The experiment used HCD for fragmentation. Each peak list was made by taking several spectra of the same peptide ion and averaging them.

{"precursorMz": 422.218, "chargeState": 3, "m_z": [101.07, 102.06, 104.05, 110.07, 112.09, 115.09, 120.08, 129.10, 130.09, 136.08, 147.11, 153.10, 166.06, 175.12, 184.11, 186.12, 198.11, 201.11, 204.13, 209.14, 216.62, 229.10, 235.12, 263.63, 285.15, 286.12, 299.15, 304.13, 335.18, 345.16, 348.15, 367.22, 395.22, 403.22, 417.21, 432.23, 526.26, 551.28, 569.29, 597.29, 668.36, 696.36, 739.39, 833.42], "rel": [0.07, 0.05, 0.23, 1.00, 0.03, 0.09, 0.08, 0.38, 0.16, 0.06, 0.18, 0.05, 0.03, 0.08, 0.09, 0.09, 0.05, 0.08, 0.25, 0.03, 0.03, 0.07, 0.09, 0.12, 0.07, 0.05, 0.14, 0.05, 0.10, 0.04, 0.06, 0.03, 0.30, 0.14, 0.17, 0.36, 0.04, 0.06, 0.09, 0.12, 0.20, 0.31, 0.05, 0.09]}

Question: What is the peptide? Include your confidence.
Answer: RTHMAVHPMGK, 0.99

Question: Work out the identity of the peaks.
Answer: 104.05 is immonium M, 110.07 is immonium H, 112.09 is immonium R-NH3, 129.10 is y1-H2O, 130.09 is y1-NH3, 147.11 is y1, 186.12 is y2-H2O, 198.11 is b3++, 201.11 is int. PM-CO, 204.13 is y2, 216.62 is y4++, 229.10 is int. PM, 235.12 is int. HP, 263.63 is b4++, 285.15 is y5++, 286.12 is int. PMG, 299.15 is b5++, 335.18 is y3, 367.22 is a3, 395.22 is b3, 417.21 is b7++, 432.23 is y4, 526.26 is b4, 569.29 is y5, 597.29 is b5, 668.36 is a6, 696.36 is b6, 739.39 is y7, 833.42 is b7

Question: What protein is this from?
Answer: Ribosomal large subunit pseudouridine synthase D (rluD, P33643), residues 196 to 206.

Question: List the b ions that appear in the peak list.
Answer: b3, b4, b5, b6 and b7.

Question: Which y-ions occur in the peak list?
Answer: y1, y2, y3, y4, y5 and y7.